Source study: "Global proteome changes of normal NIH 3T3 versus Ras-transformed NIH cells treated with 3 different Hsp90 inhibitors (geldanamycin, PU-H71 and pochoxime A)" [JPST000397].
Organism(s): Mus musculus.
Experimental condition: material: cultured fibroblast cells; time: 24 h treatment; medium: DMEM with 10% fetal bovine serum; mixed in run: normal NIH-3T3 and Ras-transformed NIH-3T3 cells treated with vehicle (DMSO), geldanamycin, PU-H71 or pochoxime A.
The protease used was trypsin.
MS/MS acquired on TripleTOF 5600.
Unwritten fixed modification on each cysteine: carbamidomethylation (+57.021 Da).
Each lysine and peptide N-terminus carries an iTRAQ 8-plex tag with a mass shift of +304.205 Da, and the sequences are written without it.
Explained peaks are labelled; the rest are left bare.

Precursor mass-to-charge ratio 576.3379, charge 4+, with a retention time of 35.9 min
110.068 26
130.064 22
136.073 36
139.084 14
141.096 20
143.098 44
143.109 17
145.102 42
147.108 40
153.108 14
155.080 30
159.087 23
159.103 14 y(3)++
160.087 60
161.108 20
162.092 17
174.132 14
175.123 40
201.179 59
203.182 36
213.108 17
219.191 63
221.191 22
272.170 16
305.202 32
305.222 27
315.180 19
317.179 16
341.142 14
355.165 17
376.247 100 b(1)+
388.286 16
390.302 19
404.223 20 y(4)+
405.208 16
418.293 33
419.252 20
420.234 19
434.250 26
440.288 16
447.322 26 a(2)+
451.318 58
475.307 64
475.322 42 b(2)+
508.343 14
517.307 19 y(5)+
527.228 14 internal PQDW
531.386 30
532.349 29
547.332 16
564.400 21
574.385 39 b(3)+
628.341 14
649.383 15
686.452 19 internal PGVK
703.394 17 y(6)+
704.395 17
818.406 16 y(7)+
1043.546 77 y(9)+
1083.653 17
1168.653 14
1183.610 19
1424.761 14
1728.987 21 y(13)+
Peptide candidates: {"AVVPGVKPQDWISAAR": "firm"}
Molecular formula: C91[13C]14H172N28[15N]2O27
Calculated monoisotopic mass: 2301.3419 Da
Error: -8.4 ppm
Share of listed intensity explained: 24%
Backbone bonds with an ion: 9 of 15
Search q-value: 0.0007
Organism: Mus musculus
Measured neutral mass: 2301.322 Da